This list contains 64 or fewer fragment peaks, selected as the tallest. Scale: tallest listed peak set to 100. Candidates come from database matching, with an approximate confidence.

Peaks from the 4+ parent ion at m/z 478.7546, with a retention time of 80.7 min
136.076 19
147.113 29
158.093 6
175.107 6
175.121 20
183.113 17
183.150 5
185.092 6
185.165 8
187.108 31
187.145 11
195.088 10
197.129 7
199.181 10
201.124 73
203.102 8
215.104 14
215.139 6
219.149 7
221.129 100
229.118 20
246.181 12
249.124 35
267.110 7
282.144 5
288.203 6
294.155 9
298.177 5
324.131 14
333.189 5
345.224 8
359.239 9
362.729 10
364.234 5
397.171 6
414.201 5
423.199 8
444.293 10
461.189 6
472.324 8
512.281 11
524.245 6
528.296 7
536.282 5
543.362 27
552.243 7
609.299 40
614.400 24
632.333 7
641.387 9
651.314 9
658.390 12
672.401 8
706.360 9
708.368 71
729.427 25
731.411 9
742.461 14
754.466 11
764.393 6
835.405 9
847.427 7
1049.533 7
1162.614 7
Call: VN[Deamidated]LEGHVLTIEGHHEVK
Conf.: 98%
PTMs: deamidation on N2; Cleavages seen: 10 of 16; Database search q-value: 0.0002; From protein: Stress-induced protein 1 (sip-1, Q20363); Residues: 69-85; Taxon: Caenorhabditis elegans; Neutral mass: 1910.989 Da; Stretches of unproven order: V1-N2, L3-H6, T9-I10, H14-E15
What each peak is: 147.113 (y1) | 246.181 (y2) | 512.281 (y4) | 706.360 (y6) | 835.405 (y7) | 1049.533 (y9) | 1162.614 (y10) | 215.104 (b2) | 651.314 (b6) | 632.333 (b12²⁺) | 187.108 (a2)

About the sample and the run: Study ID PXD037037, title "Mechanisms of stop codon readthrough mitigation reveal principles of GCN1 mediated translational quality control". Species listed for the study: Caenorhabditis elegans and Homo sapiens. Peptides were generated by digestion with trypsin. Recorded with HCD fragmentation (instrument: Q Exactive HF).